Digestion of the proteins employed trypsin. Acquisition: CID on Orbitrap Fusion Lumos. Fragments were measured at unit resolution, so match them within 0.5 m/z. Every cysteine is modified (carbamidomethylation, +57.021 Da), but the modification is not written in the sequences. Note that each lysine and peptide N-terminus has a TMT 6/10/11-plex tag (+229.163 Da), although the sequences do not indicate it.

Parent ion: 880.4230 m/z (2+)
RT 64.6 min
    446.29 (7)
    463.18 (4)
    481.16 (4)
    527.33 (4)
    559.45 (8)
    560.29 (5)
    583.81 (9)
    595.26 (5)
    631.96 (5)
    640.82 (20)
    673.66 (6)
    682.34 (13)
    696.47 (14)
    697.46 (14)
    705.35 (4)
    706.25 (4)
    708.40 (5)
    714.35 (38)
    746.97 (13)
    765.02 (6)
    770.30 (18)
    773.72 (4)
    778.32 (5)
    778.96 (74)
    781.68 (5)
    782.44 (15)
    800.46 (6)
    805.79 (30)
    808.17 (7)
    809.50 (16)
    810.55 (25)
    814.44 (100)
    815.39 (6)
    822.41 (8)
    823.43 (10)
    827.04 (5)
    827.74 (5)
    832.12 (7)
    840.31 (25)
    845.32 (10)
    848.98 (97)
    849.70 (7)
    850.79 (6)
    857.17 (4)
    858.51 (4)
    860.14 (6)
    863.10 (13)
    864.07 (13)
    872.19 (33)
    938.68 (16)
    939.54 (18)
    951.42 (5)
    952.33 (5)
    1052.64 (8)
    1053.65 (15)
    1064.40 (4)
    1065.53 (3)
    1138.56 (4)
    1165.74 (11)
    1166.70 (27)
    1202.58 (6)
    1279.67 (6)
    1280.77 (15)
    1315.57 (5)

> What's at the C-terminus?
Aspartate (D).

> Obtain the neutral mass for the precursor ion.
Neutral mass = 2 × (m/z − 1.00728) = 1758.831 Da.

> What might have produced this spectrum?
SELHIENLNM(ox)EAD
Assignment confidence: 99%

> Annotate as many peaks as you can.
481.16 y4, 595.26 y5 +N, 708.40 y6 +L, 822.41 y7 +N, 951.42 y8 +E, 1064.40 y9 +I, 446.29 b2 +SE, 559.45 b3 +L, 696.47 b4 +H, 809.50 b5 +I, 938.68 b6 +E, 1052.64 b7 +N, 1165.74 b8 +L, 1279.67 b9 +N, 714.35 b10(2+) +M(ox), 463.18 y4-18, 781.68 a5

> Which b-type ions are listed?
b2, b3, b4, b5, b6, b7, b8, b9 and b10.

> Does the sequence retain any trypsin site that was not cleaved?
No.